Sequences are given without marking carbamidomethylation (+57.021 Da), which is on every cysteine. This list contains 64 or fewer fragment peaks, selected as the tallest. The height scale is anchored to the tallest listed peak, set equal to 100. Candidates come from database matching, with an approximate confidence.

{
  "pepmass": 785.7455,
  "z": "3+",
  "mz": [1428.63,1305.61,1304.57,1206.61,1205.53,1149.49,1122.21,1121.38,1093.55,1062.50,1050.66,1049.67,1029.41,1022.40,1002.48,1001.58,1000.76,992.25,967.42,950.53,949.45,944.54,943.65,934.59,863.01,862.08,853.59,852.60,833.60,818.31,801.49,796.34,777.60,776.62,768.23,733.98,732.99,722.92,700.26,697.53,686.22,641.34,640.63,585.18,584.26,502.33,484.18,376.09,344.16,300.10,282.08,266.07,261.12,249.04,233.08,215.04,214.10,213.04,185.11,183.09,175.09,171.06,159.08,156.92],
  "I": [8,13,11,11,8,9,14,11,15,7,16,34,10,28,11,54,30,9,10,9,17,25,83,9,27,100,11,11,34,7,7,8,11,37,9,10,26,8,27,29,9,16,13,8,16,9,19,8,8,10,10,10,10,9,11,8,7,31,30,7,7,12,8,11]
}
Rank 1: LGSPDYGNSALLSLPGYR[+10.0083]PTTR[+10.0083] (firm)
PTMs: a heavy SILAC label on R18 and a heavy SILAC label on R22
Monoisotopic mass: 2354.2133 Da
Precursor error: +0.6 ppm
Matched intensity: 49%
Backbone bonds with an ion: 14 of 21
From protein: Nuclear mitotic apparatus protein 1 (NUMA1, Q14980)
Protein positions: 1860-1881
Species: Homo sapiens
Observed mass: 2354.215 Da
Peak annotations: {"b2": 171.06, "y1": 185.11, "y4": 484.18, "y10 2+": 584.26, "y11 2+": 641.34, "y12 2+": 697.53, "y19 3+": 700.26, "y13 2+": 732.99, "y14 2+": 776.62, "y6-NH3": 796.34, "y15 2+": 833.60, "y16 2+": 862.08, "y17 2+": 943.65, "y8-H2O": 949.45, "y8-H2O iso1": 950.53, "y8": 967.42, "y19 2+": 1049.67, "y9-H2O": 1062.50, "y20 2+": 1093.55, "y21 2+": 1121.38}

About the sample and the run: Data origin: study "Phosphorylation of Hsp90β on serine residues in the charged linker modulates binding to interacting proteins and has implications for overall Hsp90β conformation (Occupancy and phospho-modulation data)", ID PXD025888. The specimen is from Homo sapiens. The spectra were recorded on Orbitrap Fusion. MS2 resolution: low (0.5 m/z tolerance).